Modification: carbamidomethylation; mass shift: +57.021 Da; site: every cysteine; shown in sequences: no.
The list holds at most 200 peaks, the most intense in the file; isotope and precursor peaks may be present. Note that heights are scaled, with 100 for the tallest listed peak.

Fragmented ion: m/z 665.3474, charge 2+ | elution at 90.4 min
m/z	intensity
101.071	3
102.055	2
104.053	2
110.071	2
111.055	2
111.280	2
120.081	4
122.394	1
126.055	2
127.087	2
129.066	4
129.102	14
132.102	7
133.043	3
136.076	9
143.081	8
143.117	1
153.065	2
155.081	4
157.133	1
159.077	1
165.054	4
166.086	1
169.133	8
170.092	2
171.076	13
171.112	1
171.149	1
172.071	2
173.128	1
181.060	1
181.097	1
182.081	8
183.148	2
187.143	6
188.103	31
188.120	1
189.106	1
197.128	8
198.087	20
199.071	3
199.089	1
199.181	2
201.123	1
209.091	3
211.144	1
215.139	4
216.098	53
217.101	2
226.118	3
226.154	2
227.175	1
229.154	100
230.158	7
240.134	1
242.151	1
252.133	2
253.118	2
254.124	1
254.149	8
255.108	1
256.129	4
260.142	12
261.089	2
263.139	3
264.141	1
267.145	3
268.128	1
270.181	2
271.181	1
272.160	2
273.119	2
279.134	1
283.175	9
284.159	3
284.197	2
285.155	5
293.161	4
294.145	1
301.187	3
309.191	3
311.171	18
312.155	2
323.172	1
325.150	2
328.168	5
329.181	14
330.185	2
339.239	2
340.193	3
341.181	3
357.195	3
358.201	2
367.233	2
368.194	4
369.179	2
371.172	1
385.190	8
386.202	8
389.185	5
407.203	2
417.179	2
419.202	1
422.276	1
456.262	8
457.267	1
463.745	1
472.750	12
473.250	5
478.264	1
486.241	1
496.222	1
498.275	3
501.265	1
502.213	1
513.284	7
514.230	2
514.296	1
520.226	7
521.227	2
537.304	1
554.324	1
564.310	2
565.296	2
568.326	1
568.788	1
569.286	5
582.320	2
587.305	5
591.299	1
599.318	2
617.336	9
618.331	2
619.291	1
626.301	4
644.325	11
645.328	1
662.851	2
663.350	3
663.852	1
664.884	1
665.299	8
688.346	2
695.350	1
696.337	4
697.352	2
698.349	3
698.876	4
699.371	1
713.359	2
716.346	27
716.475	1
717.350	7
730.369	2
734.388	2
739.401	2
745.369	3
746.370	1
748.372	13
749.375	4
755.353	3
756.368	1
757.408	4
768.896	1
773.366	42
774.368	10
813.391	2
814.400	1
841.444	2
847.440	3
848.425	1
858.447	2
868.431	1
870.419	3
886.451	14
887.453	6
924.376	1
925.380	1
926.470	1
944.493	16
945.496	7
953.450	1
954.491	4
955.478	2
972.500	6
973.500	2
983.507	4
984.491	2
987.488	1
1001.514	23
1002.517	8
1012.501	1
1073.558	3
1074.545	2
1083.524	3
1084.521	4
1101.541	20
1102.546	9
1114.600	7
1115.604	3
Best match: NTLGPVMKMEPL
Estimated confidence: 0.99
Not ruled out: none found
PTMs: none
Chemical formula: C58H100N14O17S2
Bonds covered: 9 of 11
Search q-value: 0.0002
From protein: AP-2 complex subunit beta (AP2B1, P63010)
Residues: 789-800
Protein's organism: Homo sapiens
Neutral mass: 1328.680 Da
Fragment assignments:
immonium E	102.055
immonium M	104.053
int(GP-CO)	127.087
y1	132.102
int(LG-CO)	143.117
int(GP)	155.081
int(PV-CO)	169.133
int(LG)	171.112
int(TL-CO)	187.143
a2	188.103
a2 iso1	189.106
int(PV)	197.128
b2-H2O	198.087
b2-NH3	199.071
b2-H2O iso1	199.089
y2-H2O	211.144
int(TL)	215.139
b2	216.098
b2 iso1	217.101
y2	229.154
y2 iso1	230.158
int(GPV)	254.149
int(MK)	260.142
int(ME)	261.089
int(TLG)	272.160
a3	301.187
b3-H2O	311.171
b3-NH3	312.155
int(PVM)	328.168
b3	329.181
b3 iso1	330.185
int(LGPV)	367.233
b4-H2O	368.194
b4-NH3	369.179
int(KME-H2O)	371.172
int(GPVM)	385.190
b4	386.202
int(KME)	389.185
int(PVMK)	456.262
int(PVMK) iso1	457.267
y8-H2O++	463.745
y8++	472.750
y8++ iso1	473.250
int(KMEP)	486.241
y9++	501.265
int(MKME)	520.226
int(MKME) iso1	521.227
b6-H2O	564.310
b6-NH3	565.296
b6	582.320
int(PVMKM)	587.305
y5-H2O	599.318
y5	617.336
b7-H2O	695.350
b7-NH3	696.337
b7	713.359
int(PVMKME)	716.346
int(PVMKME) iso1	717.350
y6	748.372
y6 iso1	749.375
y7	847.440
y8	944.493
y8 iso1	945.496
b9-H2O	954.491
b9-NH3	955.478
b9	972.500
b9 iso1	973.500
y9-H2O	983.507
y9-NH3	984.491
y9	1001.514
y9 iso1	1002.517
b10-H2O	1083.524
b10-NH3	1084.521
b10	1101.541
b10 iso1	1102.546
y10	1114.600
y10 iso1	1115.604

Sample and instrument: Taxon: Homo sapiens. Conditions of this sample: material: prefrontal cortex, sarkosyl-insoluble filament extract; clinical group: FTLD-TDP type C; extract: sarkosyl-insoluble, chymotrypsin digest; fraction: 4. The proteins had been digested by chymotrypsin. MS/MS on Q Exactive Plus, fragmentation by HCD.